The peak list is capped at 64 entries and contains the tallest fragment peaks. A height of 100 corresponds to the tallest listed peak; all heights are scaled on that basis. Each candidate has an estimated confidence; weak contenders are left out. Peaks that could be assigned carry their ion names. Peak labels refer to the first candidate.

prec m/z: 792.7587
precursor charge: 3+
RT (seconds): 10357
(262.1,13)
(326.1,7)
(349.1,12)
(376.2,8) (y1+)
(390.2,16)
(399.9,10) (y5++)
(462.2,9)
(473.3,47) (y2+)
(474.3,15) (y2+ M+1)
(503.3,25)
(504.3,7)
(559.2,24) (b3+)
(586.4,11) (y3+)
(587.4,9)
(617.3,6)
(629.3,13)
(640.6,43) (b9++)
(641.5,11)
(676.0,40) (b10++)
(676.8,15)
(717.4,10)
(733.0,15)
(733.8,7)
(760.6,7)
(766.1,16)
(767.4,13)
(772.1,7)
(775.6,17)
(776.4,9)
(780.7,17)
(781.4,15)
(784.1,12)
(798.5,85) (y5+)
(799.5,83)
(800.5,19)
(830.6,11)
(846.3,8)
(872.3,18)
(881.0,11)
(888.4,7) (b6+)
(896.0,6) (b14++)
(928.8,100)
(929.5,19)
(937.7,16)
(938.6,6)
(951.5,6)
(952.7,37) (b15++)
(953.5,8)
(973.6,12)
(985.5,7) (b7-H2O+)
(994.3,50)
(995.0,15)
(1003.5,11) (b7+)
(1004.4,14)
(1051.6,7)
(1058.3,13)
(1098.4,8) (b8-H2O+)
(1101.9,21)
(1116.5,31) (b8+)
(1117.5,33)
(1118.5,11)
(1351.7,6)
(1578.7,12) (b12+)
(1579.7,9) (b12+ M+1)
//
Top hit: (tmt)-AEESIEDIYAN(deam)IPDLPK(tmt) (70%)

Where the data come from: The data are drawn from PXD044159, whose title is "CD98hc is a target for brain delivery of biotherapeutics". The sample is from Homo sapiens. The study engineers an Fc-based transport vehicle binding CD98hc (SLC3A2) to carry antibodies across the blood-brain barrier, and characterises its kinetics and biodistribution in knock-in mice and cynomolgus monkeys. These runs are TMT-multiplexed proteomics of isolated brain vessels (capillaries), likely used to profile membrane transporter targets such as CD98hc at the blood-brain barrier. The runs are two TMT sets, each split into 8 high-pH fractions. The protease here was trypsin. Instrument: Orbitrap Fusion, CID. Fragment m/z values are accurate only to about 0.5.